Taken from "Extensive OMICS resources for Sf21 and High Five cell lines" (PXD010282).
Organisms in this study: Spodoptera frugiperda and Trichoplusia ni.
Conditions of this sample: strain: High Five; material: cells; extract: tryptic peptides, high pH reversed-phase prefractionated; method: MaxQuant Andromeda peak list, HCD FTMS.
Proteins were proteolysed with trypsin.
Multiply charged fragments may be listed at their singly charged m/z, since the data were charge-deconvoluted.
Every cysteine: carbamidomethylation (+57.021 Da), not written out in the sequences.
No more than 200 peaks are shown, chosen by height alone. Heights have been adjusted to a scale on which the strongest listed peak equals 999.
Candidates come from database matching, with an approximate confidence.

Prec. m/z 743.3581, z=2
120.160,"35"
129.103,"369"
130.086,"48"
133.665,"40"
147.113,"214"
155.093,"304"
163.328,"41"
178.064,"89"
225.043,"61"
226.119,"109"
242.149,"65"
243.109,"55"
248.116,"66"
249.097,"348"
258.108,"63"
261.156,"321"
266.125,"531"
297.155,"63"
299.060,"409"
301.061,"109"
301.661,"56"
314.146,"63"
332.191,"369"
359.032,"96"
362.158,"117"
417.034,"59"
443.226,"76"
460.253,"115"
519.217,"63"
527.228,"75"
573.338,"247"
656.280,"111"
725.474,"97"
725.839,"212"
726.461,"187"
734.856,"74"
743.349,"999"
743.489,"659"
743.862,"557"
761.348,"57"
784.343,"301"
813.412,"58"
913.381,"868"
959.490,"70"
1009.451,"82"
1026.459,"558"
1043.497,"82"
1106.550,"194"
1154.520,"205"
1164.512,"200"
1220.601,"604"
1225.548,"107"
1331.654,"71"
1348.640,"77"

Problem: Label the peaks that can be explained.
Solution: 147.113 y1, 261.156 y2, 332.191 y3, 460.253 y4, 573.338 y5, 959.490 y8, 1106.550 y9, 1220.601 y10, 1348.640 y11, 266.125 b2, 527.228 b4, 656.280 b5, 784.343 b6, 913.381 b7, 1026.459 b8, 1154.520 b9, 1225.548 b10, 129.103 y1-H2O, 130.086 y1-NH3, 443.226 y4-NH3, 813.412 y7-NH3, 248.116 b2-H2O, 249.097 b2-NH3, 362.158 b3-H2O, 1009.451 b8-NH3, 734.856 parent-NH3^2, 242.149 internal-LQ, 243.109 internal-QN, 258.108 internal-EQ, 314.146 internal-QAN, 519.217 internal-QNFE

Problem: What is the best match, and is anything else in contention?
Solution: HQNFEQELQANK 99%

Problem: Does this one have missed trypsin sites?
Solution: Zero.

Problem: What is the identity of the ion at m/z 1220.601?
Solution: The ion y10 gives the peak at m/z 1220.601; it corresponds to the last 10 residues (NFEQELQANK), charge 1+.

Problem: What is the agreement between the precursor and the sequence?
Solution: Referenced to the computed m/z of 743.3577, the error is +0.6 ppm.